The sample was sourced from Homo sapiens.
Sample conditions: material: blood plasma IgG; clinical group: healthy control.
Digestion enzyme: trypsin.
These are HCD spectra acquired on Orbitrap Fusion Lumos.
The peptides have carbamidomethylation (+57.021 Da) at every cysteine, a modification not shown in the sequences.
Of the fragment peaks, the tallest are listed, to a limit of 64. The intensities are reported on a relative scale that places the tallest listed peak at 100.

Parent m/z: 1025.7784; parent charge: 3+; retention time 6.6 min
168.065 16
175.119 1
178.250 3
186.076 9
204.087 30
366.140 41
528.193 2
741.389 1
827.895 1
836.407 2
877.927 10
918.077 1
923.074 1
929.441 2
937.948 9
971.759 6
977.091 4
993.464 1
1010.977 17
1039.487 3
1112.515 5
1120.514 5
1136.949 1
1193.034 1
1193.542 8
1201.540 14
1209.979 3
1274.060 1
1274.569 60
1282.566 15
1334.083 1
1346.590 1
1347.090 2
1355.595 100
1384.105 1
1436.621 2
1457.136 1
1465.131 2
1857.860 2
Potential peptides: unassigned
Precursor neutral mass: 3074.313 Da